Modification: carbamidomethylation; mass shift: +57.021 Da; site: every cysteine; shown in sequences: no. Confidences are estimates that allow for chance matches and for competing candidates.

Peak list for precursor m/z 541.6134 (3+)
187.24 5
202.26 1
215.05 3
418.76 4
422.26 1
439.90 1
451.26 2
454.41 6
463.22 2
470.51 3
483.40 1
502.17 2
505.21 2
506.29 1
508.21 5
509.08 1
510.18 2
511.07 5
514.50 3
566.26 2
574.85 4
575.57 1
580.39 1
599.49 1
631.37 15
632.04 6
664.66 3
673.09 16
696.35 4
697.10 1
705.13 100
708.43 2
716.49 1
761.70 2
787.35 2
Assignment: TLM[+15.9949]LQIAKQEM[+15.9949]ER
ID confidence: 99%
Modifications: oxidation on M3 and oxidation on M11; Precursor mass error: +1.0 ppm; Matched intensity: 71%; Cleavages seen: 7 of 12; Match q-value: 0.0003; Species: Mus musculus; Neutral mass: 1621.818 Da; Residues the ladder does not order: K8-R13
Peak assignments: [(187.24, "a2"), (215.05, "b2"), (418.76, "y6(2+)"), (454.41, "y7(2+)"), (470.51, "y11(3+)"), (508.21, "y12(3+)"), (511.07, "y8(2+)"), (574.85, "y9(2+)"), (631.37, "y10(2+)"), (705.13, "y11(2+)")]

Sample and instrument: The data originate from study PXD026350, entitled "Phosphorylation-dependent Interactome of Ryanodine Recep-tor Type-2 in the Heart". The material is from Mus musculus. Experimental condition: material: heart ventricle lysate; treatment: anti-RyR2 antibody. Digestion: trypsin. Acquired on LTQ Orbitrap Discovery with CID. MS2 resolution: low (0.5 m/z tolerance).